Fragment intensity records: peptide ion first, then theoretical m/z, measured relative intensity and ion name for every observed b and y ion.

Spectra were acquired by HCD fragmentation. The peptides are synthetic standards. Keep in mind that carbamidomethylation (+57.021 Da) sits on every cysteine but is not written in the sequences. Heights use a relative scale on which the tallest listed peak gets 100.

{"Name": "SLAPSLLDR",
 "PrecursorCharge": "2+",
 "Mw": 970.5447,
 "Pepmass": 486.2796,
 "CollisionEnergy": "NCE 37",
 "MZ": [700.399, 771.436, 201.123, 175.119, 603.346, 350.703, 516.314, 272.160, 403.230, 884.520, 290.146, 369.213],
 "RelativeIntensity": [100, 100, 94, 77, 75, 36, 26, 17, 16, 12, 6, 2],
 "annotation": ["y6+", "y7+", "b2+", "y1+", "y5+", "y6++", "y4+", "b3+", "y3+", "y8+", "y2+", "b4+"]}

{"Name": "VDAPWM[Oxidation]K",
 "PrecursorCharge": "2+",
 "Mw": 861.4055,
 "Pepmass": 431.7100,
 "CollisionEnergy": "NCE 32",
 "MZ": [215.103, 577.280, 294.148, 648.317, 763.344, 289.144, 480.228, 147.113, 286.140, 324.662],
 "RelativeIntensity": [100, 75, 44, 42, 32, 24, 22, 10, 7, 4],
 "annotation": ["b2+", "y4+", "y2+", "y5+", "y6+", "y4++", "y3+", "y1+", "b3+", "y5++"]}

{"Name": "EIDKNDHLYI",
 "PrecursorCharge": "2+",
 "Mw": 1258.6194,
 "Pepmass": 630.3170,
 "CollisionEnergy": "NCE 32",
 "MZ": [426.696, 852.385, 295.165, 483.238, 715.326, 965.469, 243.134, 564.770, 132.102, 902.473, 1017.500, 509.254, 774.378],
 "RelativeIntensity": [100, 93, 67, 42, 39, 39, 35, 23, 20, 20, 17, 8, 8],
 "annotation": ["b7++", "b7+", "y2+", "b8++", "b6+", "b8+", "b2+", "b9++", "y1+", "y7+", "y8+", "y8++", "y6+"]}

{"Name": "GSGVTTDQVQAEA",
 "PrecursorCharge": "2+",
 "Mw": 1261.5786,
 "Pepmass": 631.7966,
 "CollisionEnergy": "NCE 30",
 "MZ": [301.151, 746.332, 845.400, 402.198, 973.458, 219.098, 290.135, 1044.496, 418.193, 503.246, 517.262, 618.273, 145.061],
 "RelativeIntensity": [100, 90, 85, 60, 60, 55, 55, 55, 40, 25, 25, 20, 10],
 "annotation": ["b4+", "b8+", "b9+", "b5+", "b10+", "y2+", "y3+", "b11+", "y4+", "b6+", "y5+", "b7+", "b2+"]}

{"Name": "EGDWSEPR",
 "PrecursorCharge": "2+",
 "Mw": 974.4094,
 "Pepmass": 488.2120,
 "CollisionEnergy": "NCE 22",
 "MZ": [488.246, 272.172, 401.214, 674.326, 337.666, 789.353, 302.098, 395.180, 846.374, 175.119, 187.071, 575.210, 704.252],
 "RelativeIntensity": [100, 66, 30, 14, 12, 6, 5, 4, 3, 2, 2, 1, 1],
 "annotation": ["y4+", "y2+", "y3+", "y5+", "y5++", "y6+", "b3+", "y6++", "y7+", "y1+", "b2+", "b5+", "b6+"]}

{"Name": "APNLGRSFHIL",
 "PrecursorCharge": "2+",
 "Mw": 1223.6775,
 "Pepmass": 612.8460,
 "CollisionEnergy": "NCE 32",
 "MZ": [490.757, 980.506, 577.327, 843.447, 547.299, 1056.595, 829.468, 245.186, 942.552, 283.140, 169.097, 382.245, 528.801, 132.102, 396.224, 529.313, 609.347, 696.379, 1153.648, 422.227],
 "RelativeIntensity": [100, 37, 26, 25, 23, 15, 14, 10, 7, 6, 5, 5, 3, 2, 2, 2, 2, 2, 2, 1],
 "annotation": ["b9++", "b9+", "y10++", "b8+", "b10++", "y9+", "y7+", "y2+", "y8+", "b3+", "b2+", "y3+", "y9++", "y1+", "b4+", "y4+", "b6+", "b7+", "y10+", "b8++"]}

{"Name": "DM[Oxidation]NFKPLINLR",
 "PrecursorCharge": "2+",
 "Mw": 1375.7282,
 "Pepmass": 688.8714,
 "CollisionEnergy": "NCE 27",
 "MZ": [725.467, 631.358, 853.562, 377.113, 524.181, 263.070, 557.840, 175.119, 402.246, 1000.630, 1114.673, 515.330, 427.285, 628.414, 288.203, 500.819, 652.276],
 "RelativeIntensity": [100, 33, 20, 18, 17, 15, 14, 6, 6, 6, 5, 3, 2, 2, 1, 1, 1],
 "annotation": ["y6+", "y10++", "y7+", "b3+", "b4+", "b2+", "y9++", "y1+", "y3+", "y8+", "y9+", "y4+", "y7++", "y5+", "y2+", "y8++", "b5+"]}

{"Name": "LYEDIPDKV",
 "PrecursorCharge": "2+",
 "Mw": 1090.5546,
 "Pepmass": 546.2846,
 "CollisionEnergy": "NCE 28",
 "MZ": [815.415, 458.261, 978.478, 277.155, 686.372, 571.345, 521.224, 246.181, 118.086, 406.197, 489.743, 634.308, 361.208],
 "RelativeIntensity": [100, 99, 47, 45, 26, 24, 18, 13, 6, 6, 6, 5, 3],
 "annotation": ["y7+", "y4+", "y8+", "b2+", "y6+", "y5+", "b4+", "y2+", "y1+", "b3+", "y8++", "b5+", "y3+"]}

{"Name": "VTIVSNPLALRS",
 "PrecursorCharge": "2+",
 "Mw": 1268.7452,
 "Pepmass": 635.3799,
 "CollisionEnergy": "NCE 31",
 "MZ": [857.484, 656.409, 956.552, 201.123, 770.452, 1069.636, 314.207, 446.272, 262.151, 375.235, 413.276, 328.708, 1170.684, 559.356, 106.050, 385.730, 500.308, 535.322, 429.246, 478.780, 614.351],
 "RelativeIntensity": [100, 75, 58, 40, 29, 27, 22, 11, 9, 8, 8, 6, 4, 3, 2, 2, 2, 2, 1, 1, 1],
 "annotation": ["y8+", "y6+", "y9+", "b2+", "y7+", "y10+", "b3+", "y4+", "y2+", "y3+", "b4+", "y6++", "y11+", "y5+", "y1+", "y7++", "b5+", "y10++", "y8++", "y9++", "b6+"]}

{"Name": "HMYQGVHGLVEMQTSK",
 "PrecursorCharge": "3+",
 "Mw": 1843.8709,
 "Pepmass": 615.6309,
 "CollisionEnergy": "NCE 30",
 "MZ": [854.413, 992.508, 788.893, 269.107, 626.301, 716.318, 455.703, 565.287, 147.113, 427.192, 512.245, 822.403, 723.334, 234.145, 335.193, 561.779, 617.250, 935.487, 594.292, 691.821, 755.850, 1129.567, 643.332, 463.251, 707.361, 806.374],
 "RelativeIntensity": [100, 99, 95, 94, 92, 91, 89, 81, 69, 66, 58, 56, 42, 38, 37, 34, 28, 24, 23, 22, 20, 20, 9, 8, 6, 6],
 "annotation": ["y15++", "y9+", "y14++", "b2+", "b11++", "b6+", "b8++", "y10++", "y1+", "b7++", "b9++", "y7+", "y6+", "y2+", "y3+", "b10++", "b5+", "y8+", "y5+", "b12++", "b13++", "y10+", "y12++", "y4+", "y13++", "b14++"]}

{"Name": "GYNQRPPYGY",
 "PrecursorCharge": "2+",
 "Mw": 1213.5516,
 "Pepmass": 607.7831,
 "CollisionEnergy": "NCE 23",
 "MZ": [596.271, 619.295, 994.474, 497.741, 752.373, 976.464, 239.103, 880.431, 221.092, 517.246, 182.081, 1033.485, 488.735, 335.135, 407.204, 579.272, 463.194, 499.219, 813.400, 358.677, 716.347, 402.166],
 "RelativeIntensity": [100, 85, 65, 53, 51, 41, 40, 37, 24, 22, 17, 17, 16, 10, 8, 8, 7, 7, 5, 3, 3, 2],
 "annotation": ["y5+", "b5+", "y8+", "y8++", "y6+", "b8+", "y2+", "y7+", "b2+", "b9++", "y1+", "b9+", "b8++", "b3+", "b7++", "y9++", "b4+", "y4+", "b7+", "b6++", "b6+", "y3+"]}